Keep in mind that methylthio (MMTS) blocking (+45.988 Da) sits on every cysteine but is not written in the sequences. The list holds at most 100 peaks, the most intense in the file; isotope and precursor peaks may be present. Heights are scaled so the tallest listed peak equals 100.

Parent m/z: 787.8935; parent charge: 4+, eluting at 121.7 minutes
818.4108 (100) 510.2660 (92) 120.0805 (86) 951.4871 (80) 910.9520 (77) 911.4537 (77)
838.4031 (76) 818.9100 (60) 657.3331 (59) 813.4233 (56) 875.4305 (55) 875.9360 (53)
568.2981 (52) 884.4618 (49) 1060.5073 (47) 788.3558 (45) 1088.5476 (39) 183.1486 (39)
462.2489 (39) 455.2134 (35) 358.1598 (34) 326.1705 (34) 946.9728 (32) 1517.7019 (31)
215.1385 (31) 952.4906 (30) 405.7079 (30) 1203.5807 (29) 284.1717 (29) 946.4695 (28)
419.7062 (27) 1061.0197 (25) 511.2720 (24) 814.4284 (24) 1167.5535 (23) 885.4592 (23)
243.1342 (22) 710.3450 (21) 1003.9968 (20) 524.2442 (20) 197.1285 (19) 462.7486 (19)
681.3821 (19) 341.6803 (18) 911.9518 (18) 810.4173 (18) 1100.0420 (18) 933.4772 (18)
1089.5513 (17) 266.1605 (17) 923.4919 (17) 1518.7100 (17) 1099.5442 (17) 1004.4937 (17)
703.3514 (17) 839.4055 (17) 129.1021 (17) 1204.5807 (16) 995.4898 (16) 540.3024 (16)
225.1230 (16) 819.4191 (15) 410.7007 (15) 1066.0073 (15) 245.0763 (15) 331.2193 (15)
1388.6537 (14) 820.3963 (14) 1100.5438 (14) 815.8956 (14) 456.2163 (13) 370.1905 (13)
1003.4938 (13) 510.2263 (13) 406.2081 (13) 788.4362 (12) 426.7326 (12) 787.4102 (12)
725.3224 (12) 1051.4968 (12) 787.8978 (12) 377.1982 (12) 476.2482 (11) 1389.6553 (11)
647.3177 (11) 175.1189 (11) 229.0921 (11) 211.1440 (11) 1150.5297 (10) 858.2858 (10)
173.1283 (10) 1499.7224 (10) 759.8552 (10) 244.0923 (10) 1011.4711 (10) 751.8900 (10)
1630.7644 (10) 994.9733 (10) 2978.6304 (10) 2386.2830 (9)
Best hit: HKDESIAGLPIDELIENADGFAGVFPEHK
Confidence: high
Chemical formula: C141H214N36O46 | Theoretical neutral mass: 3147.5513 Da | Precursor mass error: -2.0 ppm | Measured neutral mass: 3147.545 Da
Assigned peaks:
immonium F: 120.0805
y(1)-H2O: 129.1021
LP-CO internal: 183.1486
LP internal: 211.1440
EL-CO internal: 215.1385
EL-H2O internal: 225.1230
EL internal: 243.1342
EN internal: 244.0923
DE internal: 245.0763
b(2): 266.1605
y(2): 284.1717
PID internal: 326.1705
IDE internal: 358.1598
y(6)-NH3++: 370.1905
b(8)-H2O++: 410.7007
b(8)++: 419.7062
PIDE internal: 455.2134
PIDE internal isotope: 456.2163
b(9)++: 476.2482
b(4): 510.2263
y(4): 510.2660
y(4) isotope: 511.2720
PIDEL internal: 568.2981
y(5): 657.3331
PIDELI internal: 681.3821
b(13)++: 703.3514
b(6): 710.3450
precursor++++: 787.8978
y(7): 813.4233
y(7) isotope: 814.4284
y(15)++: 815.8956
b(8)-H2O: 820.3963
b(8): 838.4031
b(8) isotope: 839.4055
y(8): 884.4618
y(8) isotope: 885.4592
a(9): 923.4919
b(9)-H2O: 933.4772
b(9): 951.4871
b(9) isotope: 952.4906
y(10): 1088.5476
y(10) isotope: 1089.5513
y(20)++: 1099.5442
y(20)++ isotope: 1100.0420
y(20)++ 2nd isotope: 1100.5438
y(11): 1203.5807
y(11) isotope: 1204.5807
y(13): 1388.6537
y(13) isotope: 1389.6553
y(14): 1517.7019
y(14) isotope: 1518.7100

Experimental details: The sample originates from Marchantia polymorpha. The peptides come from proteins digested with trypsin. Instrument used: Orbitrap Exploris 480. Fragmentation used: HCD.